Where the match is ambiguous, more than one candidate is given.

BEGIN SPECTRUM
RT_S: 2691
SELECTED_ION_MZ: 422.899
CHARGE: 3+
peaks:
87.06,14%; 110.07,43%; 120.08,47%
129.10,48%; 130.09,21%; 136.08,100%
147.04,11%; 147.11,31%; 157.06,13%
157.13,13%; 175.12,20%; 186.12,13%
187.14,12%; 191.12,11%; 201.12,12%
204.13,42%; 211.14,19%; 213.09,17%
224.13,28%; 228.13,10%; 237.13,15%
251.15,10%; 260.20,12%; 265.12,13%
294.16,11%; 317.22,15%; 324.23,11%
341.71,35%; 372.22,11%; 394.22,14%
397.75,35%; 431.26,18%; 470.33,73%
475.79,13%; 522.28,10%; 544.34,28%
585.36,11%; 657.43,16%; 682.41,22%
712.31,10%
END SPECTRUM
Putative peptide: NSDGVHILNIGK (confident)
Formula: C54H91N17O18
Explained intensity: 38%
Bonds covered: 8 of 11
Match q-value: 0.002
Neutral mass: 1265.675 Da
Stretches of unproven order: N1-D3, G4-V5
Fragment matches: 129.10 y1-H2O, 110.07 immonium H, 204.13 y2, 397.75 y7 2+, 147.11 y1, 544.34 y5, 130.09 y1-NH3, 431.26 y4, 657.43 y6, 317.22 y3, 87.06 a1, 475.79 y9 2+, 186.12 y2-H2O, 294.16 int GVH

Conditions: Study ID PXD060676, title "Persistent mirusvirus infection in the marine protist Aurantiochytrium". Digestion of the proteins employed trypsin. Mass spectrometer Orbitrap Fusion Lumos, fragmentation HCD.